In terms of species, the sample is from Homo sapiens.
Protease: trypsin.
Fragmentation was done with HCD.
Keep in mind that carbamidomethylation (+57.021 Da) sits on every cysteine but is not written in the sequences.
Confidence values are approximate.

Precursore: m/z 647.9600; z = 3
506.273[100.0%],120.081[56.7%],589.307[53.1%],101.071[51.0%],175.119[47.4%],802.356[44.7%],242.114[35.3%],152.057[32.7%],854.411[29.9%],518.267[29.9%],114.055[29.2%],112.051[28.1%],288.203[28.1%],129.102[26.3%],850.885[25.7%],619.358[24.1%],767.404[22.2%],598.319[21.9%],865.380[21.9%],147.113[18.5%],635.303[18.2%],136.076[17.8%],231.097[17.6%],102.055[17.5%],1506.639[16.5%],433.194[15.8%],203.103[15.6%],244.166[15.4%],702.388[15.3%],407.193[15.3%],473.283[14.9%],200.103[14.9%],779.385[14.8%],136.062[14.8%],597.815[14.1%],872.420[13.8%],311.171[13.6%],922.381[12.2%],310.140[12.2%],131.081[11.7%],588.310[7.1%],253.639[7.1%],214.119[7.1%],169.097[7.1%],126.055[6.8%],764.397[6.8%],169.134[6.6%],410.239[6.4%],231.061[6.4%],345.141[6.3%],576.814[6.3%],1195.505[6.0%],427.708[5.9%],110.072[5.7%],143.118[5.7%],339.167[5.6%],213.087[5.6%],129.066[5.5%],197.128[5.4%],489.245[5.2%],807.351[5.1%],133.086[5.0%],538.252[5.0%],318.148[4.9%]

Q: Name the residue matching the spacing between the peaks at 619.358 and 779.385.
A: The spacing comes out at 160.027. That corresponds to cysteine (C) with carbamidomethylation, residue mass 160.031.

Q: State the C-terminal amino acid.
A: Residue: arginine (R).

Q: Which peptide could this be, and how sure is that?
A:
- (ac)-AQPPPDVEGDDCLPAYR 99%

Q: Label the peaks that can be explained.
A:
175.119: y1
506.273: y4
253.639: y4^2
619.358: y5
779.385: y6
1195.505: y10
1506.639: y13
802.356: y14^2
850.885: y15^2
114.055: b1
242.114: b2
339.167: b3
489.245: y4-NH3
214.119: a2
311.171: a3
310.140: int. PPD
407.193: int. PPPD
538.252: int. PPDVE
635.303: int. PPPDVE
101.071: Q immonium
102.055: E immonium
136.076: Y immonium

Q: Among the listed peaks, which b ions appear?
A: b1, b2 and b3.